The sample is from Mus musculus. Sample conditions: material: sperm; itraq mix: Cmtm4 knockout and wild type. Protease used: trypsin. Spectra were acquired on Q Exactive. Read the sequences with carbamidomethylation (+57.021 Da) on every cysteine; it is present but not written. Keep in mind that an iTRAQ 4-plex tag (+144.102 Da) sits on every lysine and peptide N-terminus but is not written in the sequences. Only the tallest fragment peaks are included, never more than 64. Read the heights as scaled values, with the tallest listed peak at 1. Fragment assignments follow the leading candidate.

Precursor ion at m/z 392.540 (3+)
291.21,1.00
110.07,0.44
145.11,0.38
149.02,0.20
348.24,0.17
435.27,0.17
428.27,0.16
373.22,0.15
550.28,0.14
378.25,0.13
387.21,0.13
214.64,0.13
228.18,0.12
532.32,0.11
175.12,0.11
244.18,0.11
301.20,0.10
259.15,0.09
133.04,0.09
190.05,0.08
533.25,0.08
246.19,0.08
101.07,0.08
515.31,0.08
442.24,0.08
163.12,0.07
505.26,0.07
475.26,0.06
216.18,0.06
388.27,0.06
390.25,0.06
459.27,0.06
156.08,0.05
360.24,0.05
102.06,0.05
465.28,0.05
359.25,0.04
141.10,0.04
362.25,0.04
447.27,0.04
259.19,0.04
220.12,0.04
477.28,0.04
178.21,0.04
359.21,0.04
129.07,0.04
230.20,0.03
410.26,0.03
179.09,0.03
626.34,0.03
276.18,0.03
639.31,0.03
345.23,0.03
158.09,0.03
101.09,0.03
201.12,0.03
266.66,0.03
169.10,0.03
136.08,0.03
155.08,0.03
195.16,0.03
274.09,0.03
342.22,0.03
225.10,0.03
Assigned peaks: 291.21 y1+ +K, 428.27 y2+ +H, 214.64 y2++, 515.31 y3+ +S, 244.18 b1+ +V, 373.22 b2+ +E, 533.25 b3+ +C, 410.26 y2-H2O+, 626.34 y4-NH3+, 216.18 a1+, 345.23 a2+, 505.26 a3+, 101.07 Q immonium, 102.06 E immonium, 110.07 H immonium, 133.04 C(cam) immonium, 145.11 intact tag
Peptide call: VECQSHK, high, 99%
Mods: only the fixed ones; Share of listed intensity explained: 50%; Cleavages seen: 6 of 6; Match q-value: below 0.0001; Neutral mass: 1174.598 Da; Order not fixed by the main ion series: none